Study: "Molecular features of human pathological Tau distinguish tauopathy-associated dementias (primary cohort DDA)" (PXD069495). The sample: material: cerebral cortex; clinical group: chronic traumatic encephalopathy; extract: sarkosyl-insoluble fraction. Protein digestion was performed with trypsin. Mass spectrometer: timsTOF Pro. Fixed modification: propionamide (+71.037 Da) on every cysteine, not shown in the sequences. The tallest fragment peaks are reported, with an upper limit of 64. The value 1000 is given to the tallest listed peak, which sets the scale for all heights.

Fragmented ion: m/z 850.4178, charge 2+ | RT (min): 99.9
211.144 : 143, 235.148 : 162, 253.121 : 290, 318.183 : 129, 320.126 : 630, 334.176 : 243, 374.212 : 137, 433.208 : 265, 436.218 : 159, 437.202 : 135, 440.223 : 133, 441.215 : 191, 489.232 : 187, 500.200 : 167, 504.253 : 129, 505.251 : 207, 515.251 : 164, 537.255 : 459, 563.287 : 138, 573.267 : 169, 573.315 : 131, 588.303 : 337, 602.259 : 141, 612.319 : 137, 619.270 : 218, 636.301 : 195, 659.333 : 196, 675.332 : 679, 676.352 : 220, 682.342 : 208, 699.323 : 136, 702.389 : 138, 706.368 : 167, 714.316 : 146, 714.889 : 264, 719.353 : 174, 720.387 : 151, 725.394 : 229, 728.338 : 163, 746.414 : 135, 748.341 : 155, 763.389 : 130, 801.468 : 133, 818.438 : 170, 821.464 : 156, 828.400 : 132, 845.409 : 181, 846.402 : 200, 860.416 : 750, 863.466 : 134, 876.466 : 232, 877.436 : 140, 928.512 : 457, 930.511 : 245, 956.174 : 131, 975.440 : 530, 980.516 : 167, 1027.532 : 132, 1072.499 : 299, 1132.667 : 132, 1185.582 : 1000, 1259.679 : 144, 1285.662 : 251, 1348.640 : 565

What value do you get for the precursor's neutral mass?
A neutral mass of 1698.821 Da follows from (m/z − 1.00728) × 2.

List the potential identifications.
DGFLADQLDPIYVAY
ID confidence: 0.99

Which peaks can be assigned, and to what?
253.12 y2, 515.25 y4, 725.39 y6, 320.13 b3, 433.21 b4, 504.25 b5, 619.27 b6, 860.42 b8, 975.44 b9, 1072.50 b10, 1185.58 b11, 1348.64 b12, 334.18 y3-H2O, 318.18 internal-GFL, 489.23 internal-DPIY

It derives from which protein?
Disco-interacting protein 2 homolog A (DIP2A, Q14689), residues 1555 to 1569; number of other genes with the same peptide: 1.

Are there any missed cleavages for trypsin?
None were missed.

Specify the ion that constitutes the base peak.
Ion b11 is the peak at m/z 1185.582: the first 11 residues (DGFLADQLDPI), charge 1+.